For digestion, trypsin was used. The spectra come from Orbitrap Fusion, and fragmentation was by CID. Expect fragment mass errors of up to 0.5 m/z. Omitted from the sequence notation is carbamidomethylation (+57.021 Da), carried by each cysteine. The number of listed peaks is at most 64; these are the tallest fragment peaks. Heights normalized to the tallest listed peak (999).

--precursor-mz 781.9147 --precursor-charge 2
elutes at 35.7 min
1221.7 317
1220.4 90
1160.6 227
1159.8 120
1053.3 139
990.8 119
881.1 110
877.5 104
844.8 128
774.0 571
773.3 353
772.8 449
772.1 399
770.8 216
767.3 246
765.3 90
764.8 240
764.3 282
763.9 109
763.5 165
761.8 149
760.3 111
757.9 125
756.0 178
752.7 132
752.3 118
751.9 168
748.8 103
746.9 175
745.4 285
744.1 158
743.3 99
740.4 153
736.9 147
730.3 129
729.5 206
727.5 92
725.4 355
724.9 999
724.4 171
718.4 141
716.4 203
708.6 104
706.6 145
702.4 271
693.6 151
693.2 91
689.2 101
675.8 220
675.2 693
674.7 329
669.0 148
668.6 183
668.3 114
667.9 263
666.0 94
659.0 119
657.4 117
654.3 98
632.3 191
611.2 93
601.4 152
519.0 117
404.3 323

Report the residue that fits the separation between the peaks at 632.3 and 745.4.
Spacing 113.1 -> leucine or isoleucine (L/I), residue mass 113.1.

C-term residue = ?
R, that is, arginine.

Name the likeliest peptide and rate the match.
DVKTENMLLDKTR - 0.99

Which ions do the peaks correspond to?
y3	404.3
y4	519.0
y5	632.3
y11^2	675.2
y12^2	724.9
y6	745.4
parent-18^2	772.8
y10	1220.4

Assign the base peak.
The peak at m/z 724.9 is the ion y12^2, which here means the last 12 residues (VKTENMLLDKTR), charge 2+.

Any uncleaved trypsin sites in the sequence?
Cleavage was missed after K3 and K11, for a total of 2.

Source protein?
Serine/threonine-protein kinase 52 (CBC2, Q9FGB1), residues 227 to 239.

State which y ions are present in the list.
y3, y4, y5, y6, y10, y11 and y12.